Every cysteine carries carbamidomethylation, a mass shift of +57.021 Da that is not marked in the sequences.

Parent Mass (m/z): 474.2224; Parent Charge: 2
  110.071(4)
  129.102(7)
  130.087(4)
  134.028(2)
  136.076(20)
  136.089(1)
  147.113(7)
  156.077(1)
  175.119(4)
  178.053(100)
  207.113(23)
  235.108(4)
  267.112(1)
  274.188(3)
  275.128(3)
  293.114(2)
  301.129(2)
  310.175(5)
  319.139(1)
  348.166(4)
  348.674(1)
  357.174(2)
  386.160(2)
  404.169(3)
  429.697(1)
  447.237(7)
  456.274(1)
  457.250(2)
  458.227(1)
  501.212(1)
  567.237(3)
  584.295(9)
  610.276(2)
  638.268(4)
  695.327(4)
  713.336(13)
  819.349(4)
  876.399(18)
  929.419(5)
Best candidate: AYEHHYK
Confidence in the match: confident
Formula: C44H58N12O12; Theoretical neutral mass: 946.4297 Da; Precursor mass error: +0.6 ppm; Matched intensity: 54%; Backbone bonds with an ion: 6 of 6; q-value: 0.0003; Precursor neutral mass: 946.430 Da
Peaks accounted for: {"207.113": "a2", "136.076": "imm(Y)", "876.399": "y6", "713.336": "y5", "584.295": "y4", "129.102": "y1-H2O", "447.237": "y3", "147.113": "y1", "310.175": "y2", "638.268": "b5", "235.108": "b2", "348.166": "y5-H2O++", "695.327": "y5-H2O", "130.087": "y1-NH3", "110.071": "imm(H)", "275.128": "internal HH", "404.169": "internal EHH", "610.276": "a5", "301.129": "internal HY", "386.160": "internal EHH-H2O", "357.174": "y5++", "293.114": "internal YE", "501.212": "b4", "429.697": "y6-H2O++"}

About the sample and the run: The sample analysed here came from Homo sapiens. The sample: strain: HEK293T; material: cell lysate immunoprecipitate; genotype: overexpression of tagged ZMYND8, ubiquitin and SPOP. The sample was digested using trypsin. The instrument in this experiment was LTQ Orbitrap Elite. Fragment m/z values are singly charged equivalents where a charge could be assigned, and as recorded otherwise.